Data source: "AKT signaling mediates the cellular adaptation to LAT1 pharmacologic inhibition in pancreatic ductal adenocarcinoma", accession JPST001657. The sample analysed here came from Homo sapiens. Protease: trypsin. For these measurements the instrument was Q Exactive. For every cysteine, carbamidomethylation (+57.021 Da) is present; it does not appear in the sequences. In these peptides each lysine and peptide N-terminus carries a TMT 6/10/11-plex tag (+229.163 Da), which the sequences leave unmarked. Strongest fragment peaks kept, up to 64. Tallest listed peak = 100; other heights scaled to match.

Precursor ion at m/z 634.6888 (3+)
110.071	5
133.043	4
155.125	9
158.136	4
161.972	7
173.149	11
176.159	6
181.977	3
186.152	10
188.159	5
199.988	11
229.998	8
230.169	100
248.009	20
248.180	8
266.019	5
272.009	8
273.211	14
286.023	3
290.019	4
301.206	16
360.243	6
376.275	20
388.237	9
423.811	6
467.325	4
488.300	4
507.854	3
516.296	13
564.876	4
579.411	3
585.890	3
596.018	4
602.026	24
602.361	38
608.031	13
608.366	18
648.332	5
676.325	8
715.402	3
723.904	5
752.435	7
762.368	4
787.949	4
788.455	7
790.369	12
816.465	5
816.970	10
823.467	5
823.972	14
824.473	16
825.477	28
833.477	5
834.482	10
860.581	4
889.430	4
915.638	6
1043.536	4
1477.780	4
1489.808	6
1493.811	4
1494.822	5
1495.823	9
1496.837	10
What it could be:
  ASQCNVS(ph)LKK (confidence 0.99)
Modified residues: phosphorylation on S7
Precursor mass error: +1.7 ppm
From protein: CTD small phosphatase-like protein (CTDSPL, O15194)
Position in protein: 27-36
Taxon: Homo sapiens
Stretches of unproven order: L8-K9
Matched peaks:
110.071	5 ?
133.043	4 imm C(cam)
155.125	9 ?
158.136	4 ?
161.972	7 ?
173.149	11 ?
176.159	6 ?
181.977	3 ?
186.152	10 ?
188.159	5 ?
199.988	11 ?
229.998	8 ?
230.169	100 tag ion
248.009	20 ?
248.180	8 ?
266.019	5 ?
272.009	8 ?
273.211	14 a1
286.023	3 ?
290.019	4 ?
301.206	16 b1
360.243	6 a2
376.275	20 y1
388.237	9 b2
423.811	6 y3++
467.325	4 ?
488.300	4 a3
507.854	3 y5-H3PO4++
516.296	13 b3
564.876	4 y6-H3PO4++
579.411	3 ?
585.890	3 ?
596.018	4 ?
602.026	24 precursor-H3PO4+++
602.361	38 precursor-H3PO4+++ 13C
608.031	13 ?
608.366	18 ?
648.332	5 a4
676.325	8 b4
715.402	3 ?
723.904	5 ?
752.435	7 y9-H3PO4++
762.368	4 a5
787.949	4 ?
788.455	7 ?
790.369	12 b5
816.465	5 ?
816.970	10 ?
823.467	5 ?
823.972	14 ?
824.473	16 ?
825.477	28 ?
833.477	5 ?
834.482	10 ?
860.581	4 ?
889.430	4 b6
915.638	6 y4-H3PO4
1043.536	4 ?
1477.780	4 ?
1489.808	6 ?
1493.811	4 ?
1494.822	5 ?
1495.823	9 ?
1496.837	10 ?